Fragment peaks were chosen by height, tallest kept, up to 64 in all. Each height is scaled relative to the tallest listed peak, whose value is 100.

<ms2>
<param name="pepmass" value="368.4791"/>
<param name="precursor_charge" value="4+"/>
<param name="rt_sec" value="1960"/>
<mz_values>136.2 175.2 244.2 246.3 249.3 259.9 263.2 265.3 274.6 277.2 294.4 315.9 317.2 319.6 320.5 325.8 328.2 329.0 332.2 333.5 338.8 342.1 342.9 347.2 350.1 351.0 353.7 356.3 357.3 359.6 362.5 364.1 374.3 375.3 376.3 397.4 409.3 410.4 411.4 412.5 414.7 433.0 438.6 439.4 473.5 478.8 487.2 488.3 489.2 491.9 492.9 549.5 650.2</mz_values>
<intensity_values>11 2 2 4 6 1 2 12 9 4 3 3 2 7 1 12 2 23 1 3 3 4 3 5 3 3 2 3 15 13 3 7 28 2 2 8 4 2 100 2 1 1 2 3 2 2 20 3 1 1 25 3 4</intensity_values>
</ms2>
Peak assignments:
imm. Y 136.2
y1 175.2
y5^2 325.8
b4^3 329.0
y3 374.3
y3 M+1 375.3
b3^2 411.4
y4 487.2
y4 M+1 488.3
b4^2 492.9
b5^2 549.5
Peptide: (+229.16)-K(+229.16)PHYLQAR
Assignment confidence: 0.99
Theoretical neutral mass: 1469.8873 Da | Mass error: +0.0 ppm | Explained intensity: 58% | Bonds covered: 4 of 7 | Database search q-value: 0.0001 | Species: Mus musculus | Precursor neutral mass: 1469.887 Da

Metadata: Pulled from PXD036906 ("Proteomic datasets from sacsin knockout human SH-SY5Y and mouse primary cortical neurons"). The sample was sourced from Mus musculus. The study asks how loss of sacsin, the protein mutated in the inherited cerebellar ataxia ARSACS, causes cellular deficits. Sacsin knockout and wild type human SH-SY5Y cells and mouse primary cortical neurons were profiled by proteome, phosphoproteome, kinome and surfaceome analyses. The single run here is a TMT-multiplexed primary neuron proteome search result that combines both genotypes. Digestion: trypsin. Ions fragmented via CID. Fragment tolerance: 0.5 m/z.